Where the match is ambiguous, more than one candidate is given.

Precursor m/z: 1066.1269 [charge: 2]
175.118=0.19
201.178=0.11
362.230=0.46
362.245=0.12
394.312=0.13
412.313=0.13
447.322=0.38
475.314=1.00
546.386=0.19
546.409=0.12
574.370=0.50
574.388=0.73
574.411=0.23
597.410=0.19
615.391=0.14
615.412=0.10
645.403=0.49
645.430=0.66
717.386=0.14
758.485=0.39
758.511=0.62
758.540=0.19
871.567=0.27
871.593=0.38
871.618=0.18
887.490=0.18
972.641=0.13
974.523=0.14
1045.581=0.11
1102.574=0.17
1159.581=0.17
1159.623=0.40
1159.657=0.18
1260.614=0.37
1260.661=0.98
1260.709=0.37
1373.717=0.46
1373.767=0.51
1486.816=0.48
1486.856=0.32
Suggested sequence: [iTRAQ8plex]-GLVALITGGASGLGLATAER (almost certain, 99%)
Chemical formula: C86[13C]7H163N26[15N]O29
Calculated monoisotopic mass: 2130.2315 Da
Precursor mass error: +3.6 ppm
Intensity explained: 60%
Backbone bonds with an ion: 13 of 19
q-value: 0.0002
Species: Felis catus
Neutral mass: 2130.239 Da
Assigned peaks: 175.118 = y1, 717.386 = y7, 887.490 = y9, 974.523 = y10, 1045.581 = y11, 1102.574 = y12, 1159.623 = y13, 1260.661 = y14, 1373.717 = y15, 1486.816 = y16, 362.230 = b1, 475.314 = b2, 574.388 = b3, 645.430 = b4, 758.511 = b5, 871.593 = b6, 972.641 = b7, 447.322 = a2, 546.386 = a3

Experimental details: Species sampled: Felis catus. Conditions of this sample: time: 7 days post-infection. The digesting enzyme was trypsin. Instrument used: TripleTOF 5600.